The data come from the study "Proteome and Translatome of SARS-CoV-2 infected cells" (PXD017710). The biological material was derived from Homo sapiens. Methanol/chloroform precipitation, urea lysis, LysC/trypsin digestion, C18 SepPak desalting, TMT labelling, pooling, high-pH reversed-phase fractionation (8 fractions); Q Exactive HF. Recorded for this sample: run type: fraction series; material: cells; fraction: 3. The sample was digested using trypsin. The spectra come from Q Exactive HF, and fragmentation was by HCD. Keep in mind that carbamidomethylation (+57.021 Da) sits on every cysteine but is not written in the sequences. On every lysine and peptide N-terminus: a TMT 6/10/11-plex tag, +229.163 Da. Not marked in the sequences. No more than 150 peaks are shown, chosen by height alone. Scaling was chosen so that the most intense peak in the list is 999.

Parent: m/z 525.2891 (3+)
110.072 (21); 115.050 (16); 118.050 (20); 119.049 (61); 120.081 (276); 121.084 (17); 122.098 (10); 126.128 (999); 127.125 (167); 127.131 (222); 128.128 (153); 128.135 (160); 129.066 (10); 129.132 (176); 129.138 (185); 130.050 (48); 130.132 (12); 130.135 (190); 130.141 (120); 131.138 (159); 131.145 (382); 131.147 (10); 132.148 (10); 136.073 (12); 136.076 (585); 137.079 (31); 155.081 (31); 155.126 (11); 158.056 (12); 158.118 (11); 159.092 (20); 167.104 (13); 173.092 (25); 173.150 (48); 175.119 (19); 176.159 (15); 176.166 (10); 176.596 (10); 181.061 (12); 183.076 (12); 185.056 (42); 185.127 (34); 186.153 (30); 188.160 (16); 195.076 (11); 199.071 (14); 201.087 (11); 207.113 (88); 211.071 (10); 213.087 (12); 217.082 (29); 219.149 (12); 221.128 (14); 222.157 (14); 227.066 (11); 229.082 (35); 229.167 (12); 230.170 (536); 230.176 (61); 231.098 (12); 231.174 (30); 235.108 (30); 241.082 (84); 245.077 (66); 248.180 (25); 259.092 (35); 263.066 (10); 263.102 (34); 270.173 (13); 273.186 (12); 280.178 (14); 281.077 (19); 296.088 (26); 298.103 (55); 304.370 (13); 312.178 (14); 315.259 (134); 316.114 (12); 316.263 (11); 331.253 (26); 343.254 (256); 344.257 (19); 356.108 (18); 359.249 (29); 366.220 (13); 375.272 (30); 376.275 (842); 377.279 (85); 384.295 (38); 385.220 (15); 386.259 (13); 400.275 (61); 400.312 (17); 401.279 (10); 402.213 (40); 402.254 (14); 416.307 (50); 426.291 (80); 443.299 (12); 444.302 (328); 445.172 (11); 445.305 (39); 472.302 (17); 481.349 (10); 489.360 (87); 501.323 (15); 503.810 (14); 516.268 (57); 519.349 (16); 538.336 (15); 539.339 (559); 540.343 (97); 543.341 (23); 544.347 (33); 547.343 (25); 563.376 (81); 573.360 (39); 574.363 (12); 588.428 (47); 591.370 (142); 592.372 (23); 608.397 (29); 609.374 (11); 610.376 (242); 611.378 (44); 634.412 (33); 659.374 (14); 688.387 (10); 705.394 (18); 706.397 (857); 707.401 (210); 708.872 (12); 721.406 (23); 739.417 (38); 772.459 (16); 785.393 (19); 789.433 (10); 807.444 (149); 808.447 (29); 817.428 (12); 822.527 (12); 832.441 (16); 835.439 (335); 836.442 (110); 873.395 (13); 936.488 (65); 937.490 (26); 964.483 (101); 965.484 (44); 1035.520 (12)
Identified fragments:
reporter ion 126.128
b4 706.397
y1 376.275
Imm-Y 136.076
y2 539.339
cleaved tag 230.170
reporter ion 131.145
b5 835.439
b2 444.302
Imm-F 120.081
b1 343.254
y3 610.376
reporter ion 127.131
b4 13C 707.401
reporter ion 130.135
reporter ion 129.138
reporter ion 129.132
reporter ion 127.125
reporter ion 128.135
reporter ion 131.138
reporter ion 128.128
a5 807.444
b3 591.370
a1 315.259
reporter ion 130.141
b5 13C 836.442
b6 964.483
y2 13C 540.343
AY-CO internal 207.113
y1 13C 377.279
EE-H2O internal 241.082
a3 563.376
b2-H2O 426.291
DE internal 245.077
a6 936.488
a2 416.307
b6 13C 965.484
y3 13C 611.378
b2 13C 445.305
b3-H2O 573.360
y4 739.417
EE internal 259.092
FD internal 263.102
Imm-Y 13C 137.079
AY internal 235.108
cleaved tag 13C 231.174
DE-CO internal 217.082
y1-NH3 359.249
a5 13C 808.447
a6 13C 937.490
EA-CO internal 173.092
y4-H2O 721.406
b3 13C 592.372
b1 13C 344.257
Imm-F 13C 121.084
y2^2 270.173
EE-CO internal 231.098
b5-H2O 817.428
b7 1035.520
EA-H2O internal 183.076
reporter ion 130.132
b3-H2O 13C 574.363
EA internal 201.087
DE-H2O internal 227.066
a1 13C 316.263
reporter ion 131.147
b4-H2O 688.387
reporter ion 13C 132.148
Likeliest peptide: LTFDEEAYK (firm, 99%)
Mods: only the fixed ones | Calculated mass: 1572.8441 Da | Mass error: +0.9 ppm | Explained intensity: 85% | Protein: Protein HTATIP2 (HTATIP2, Q9BUP3) | Position in protein: 55-63 | Protein's organism: Homo sapiens | Precursor neutral mass: 1572.845 Da | Stretches of unproven order: none